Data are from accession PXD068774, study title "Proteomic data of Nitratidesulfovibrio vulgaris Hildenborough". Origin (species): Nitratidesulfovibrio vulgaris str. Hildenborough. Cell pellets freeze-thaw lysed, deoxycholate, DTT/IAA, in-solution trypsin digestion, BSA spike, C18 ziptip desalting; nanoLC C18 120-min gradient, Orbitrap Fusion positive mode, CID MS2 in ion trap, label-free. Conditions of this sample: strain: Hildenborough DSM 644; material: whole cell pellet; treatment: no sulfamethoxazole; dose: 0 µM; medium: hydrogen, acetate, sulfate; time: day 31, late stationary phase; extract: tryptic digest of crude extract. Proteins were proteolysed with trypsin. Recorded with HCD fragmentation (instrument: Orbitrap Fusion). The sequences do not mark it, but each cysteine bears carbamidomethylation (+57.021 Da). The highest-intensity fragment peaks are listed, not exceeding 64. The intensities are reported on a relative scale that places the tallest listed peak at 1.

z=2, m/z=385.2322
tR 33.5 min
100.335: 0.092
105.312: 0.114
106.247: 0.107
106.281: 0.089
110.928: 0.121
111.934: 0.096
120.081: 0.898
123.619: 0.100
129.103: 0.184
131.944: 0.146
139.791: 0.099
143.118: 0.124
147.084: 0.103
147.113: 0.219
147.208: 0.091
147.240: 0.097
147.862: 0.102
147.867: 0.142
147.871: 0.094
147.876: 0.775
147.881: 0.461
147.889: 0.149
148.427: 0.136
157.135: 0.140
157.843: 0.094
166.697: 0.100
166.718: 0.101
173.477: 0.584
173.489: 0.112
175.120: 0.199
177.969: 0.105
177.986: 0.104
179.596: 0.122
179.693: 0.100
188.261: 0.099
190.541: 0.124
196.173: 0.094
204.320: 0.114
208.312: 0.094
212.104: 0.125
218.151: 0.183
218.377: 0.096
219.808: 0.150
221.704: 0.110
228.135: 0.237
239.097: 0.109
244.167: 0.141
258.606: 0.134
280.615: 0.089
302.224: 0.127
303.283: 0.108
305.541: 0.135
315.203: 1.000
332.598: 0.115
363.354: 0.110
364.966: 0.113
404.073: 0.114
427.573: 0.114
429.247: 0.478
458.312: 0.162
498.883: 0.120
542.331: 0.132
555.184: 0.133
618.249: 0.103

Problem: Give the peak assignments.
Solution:
  129.103 y1-18
  147.113 y1
  218.151 y2
  228.135 b3
  315.203 y3
  429.247 y4
  542.331 y5

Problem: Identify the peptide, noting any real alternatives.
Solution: GGLINPAK [high]

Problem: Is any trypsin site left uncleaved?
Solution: None.

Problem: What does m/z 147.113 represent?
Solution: m/z 147.113 represents y1, namely the last residue (K), charge 1+.